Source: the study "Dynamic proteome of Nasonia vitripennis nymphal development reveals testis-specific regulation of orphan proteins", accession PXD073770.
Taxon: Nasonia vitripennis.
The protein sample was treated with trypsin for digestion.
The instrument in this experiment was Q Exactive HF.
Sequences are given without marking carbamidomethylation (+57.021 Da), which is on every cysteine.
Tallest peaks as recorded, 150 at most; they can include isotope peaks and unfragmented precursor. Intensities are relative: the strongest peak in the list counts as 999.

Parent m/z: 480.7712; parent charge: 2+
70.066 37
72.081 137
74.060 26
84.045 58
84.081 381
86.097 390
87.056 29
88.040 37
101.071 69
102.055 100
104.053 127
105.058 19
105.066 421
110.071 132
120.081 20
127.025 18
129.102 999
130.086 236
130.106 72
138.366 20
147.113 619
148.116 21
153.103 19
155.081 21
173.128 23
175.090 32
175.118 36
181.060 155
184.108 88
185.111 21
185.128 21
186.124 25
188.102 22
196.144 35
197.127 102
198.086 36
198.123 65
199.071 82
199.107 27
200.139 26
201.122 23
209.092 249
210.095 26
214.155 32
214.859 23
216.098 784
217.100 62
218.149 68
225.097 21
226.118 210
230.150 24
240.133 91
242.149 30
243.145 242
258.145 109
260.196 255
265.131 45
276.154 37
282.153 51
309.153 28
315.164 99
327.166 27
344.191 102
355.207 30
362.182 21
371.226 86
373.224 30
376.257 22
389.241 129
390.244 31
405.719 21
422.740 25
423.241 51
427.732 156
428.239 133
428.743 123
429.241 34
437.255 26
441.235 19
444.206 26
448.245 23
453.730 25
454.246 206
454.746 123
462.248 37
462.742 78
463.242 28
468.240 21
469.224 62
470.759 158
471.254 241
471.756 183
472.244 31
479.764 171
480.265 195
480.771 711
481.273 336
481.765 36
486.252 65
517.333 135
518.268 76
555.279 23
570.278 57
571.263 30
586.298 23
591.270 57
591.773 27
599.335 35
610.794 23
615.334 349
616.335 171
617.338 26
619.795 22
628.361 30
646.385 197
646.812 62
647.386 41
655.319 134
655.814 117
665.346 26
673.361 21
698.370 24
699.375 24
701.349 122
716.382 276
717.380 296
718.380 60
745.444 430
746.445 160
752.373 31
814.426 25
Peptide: SQVEKELK
Confidence: near certain
Other contenders: none found
Modified residues: none | Chemical formula: C41H73N11O15 | Error: -1.0 ppm | Cleavages seen: 7 of 7 | Protein: 14-3-3 protein epsilon (100114066, A0A7M7H8P9) | Residues: 87-94 | Species: Nasonia vitripennis | Measured neutral mass: 959.528 Da | Residues the ladder does not order: none
Identified fragments: y1 147.113, y2 260.196, y3 389.241, y4 517.333, y5 646.385, y6 745.444, y6(2+) 373.224, y7(2+) 437.255, b2 216.098, b3 315.164, b4 444.206, b6 701.349, b7 814.426, y1-H2O 129.102, y1-NH3 130.086, y3-H2O 371.226, y5-H2O 628.361, b2-H2O 198.086, b2-NH3 199.071, b5-NH3 555.279, a2 188.102, prec(2+) 480.771, internal-VEKE 486.252, immonium V 72.081, immonium E-H2O 84.045, immonium K-NH3 84.081, immonium L/I 86.097, immonium Q 101.071, immonium E 102.055, y1-H2O+i 130.106, y1+i 148.116, b2+i 217.100, y3+i 390.244, prec(2+)+i 481.273, y5+i 647.386, y6+i 746.445